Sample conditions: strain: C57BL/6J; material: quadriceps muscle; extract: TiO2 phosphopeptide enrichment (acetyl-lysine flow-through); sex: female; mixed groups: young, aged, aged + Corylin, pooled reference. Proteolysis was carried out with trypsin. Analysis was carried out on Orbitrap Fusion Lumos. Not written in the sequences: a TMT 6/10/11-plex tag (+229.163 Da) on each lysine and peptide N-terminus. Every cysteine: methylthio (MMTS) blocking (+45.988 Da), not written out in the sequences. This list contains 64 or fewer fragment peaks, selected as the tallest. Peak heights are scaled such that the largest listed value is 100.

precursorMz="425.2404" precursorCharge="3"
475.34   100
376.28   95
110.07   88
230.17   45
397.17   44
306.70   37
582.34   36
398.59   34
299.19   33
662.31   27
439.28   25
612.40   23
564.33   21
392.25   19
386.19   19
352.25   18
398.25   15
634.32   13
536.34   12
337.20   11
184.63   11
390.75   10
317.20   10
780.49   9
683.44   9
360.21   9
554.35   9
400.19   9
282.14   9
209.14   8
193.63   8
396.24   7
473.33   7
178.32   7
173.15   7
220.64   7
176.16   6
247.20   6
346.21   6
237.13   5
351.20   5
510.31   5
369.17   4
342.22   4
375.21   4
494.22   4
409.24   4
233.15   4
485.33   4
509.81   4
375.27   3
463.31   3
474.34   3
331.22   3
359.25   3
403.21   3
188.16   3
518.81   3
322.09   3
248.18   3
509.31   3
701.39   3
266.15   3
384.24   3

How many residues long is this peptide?
7 residues long.

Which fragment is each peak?
immonium H = 110.07, internal HV-CO = 209.14, whole tag = 230.17, internal HV = 237.13, internal PPA = 266.15, y_3++ = 306.70, y_4++ = 342.22, b_5-H3PO4++ = 351.20, y_1-NH3 = 359.25, a_1 = 369.17, y_1 = 376.28, y_5++ = 390.75, b_2-H3PO4 = 396.24, b_1 = 397.17, b_5++ = 400.19, internal PPAH = 403.21, y_6++ = 439.28, y_2 = 475.34, b_2 = 494.22, b_4-H3PO4 = 564.33, y_3 = 612.40, a_4 = 634.32, b_4 = 662.31, y_4 = 683.44, b_5-H3PO4 = 701.39, y_5 = 780.49

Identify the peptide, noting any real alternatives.
S[+79.9663]PPAHVK - 99%

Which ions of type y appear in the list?
y1, y2, y3, y4, y5 and y6.

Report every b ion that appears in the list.
b1, b2, b4 and b5.

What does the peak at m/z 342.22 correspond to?
What appears at m/z 342.22 is y_4++, namely the last 4 residues (AHVK), charge 2+.